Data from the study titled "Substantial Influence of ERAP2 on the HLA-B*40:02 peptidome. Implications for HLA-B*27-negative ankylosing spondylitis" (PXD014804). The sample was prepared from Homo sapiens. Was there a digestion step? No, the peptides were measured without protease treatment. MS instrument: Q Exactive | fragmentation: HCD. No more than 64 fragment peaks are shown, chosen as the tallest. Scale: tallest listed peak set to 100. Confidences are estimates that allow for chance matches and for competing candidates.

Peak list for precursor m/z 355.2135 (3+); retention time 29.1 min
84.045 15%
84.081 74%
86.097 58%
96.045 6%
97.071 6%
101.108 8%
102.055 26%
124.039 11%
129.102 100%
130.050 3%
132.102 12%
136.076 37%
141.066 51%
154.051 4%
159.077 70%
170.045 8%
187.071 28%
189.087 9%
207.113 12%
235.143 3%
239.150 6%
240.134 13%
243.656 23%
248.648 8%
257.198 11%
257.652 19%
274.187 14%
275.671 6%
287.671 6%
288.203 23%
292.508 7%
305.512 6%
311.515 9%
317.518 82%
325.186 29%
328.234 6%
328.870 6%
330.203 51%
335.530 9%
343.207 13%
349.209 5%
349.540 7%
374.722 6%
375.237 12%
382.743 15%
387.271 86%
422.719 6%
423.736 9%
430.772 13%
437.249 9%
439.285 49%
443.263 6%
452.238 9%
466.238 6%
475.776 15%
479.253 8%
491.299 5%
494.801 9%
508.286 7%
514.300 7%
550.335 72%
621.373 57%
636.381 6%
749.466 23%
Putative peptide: GEKKAYVRL (near certain, 99%)
Formula: C48H82N14O13 | Error: +0.1 ppm | Intensity explained: 56% | Bond coverage: 7 of 8 | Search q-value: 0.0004 | Source protein: Large ribosomal subunit protein uL23 (RPL23A, P62750) | Position in protein: 132-140 | Neutral mass: 1062.619 Da
Annotated peaks:
387.271: y3
84.081: K-NH3 immonium
550.335: y4
159.077: a2
86.097: L/I immonium
621.373: y5
439.285: y7 2+
136.076: Y immonium
187.071: b2
102.055: E immonium
288.203: y2
749.466: y6
257.652: b5 2+
84.045: E-H2O immonium
430.772: y7-NH3 2+
375.237: y6 2+
132.102: y1
257.198: internal-KK
494.801: y8-H2O 2+
248.648: b5-H2O 2+
101.108: K immonium
514.300: b5
349.540: prec-NH3 3+
443.263: b4
275.671: y4 2+
328.234: internal-KKA
491.299: internal-KKAY
349.209: prec-H2O 3+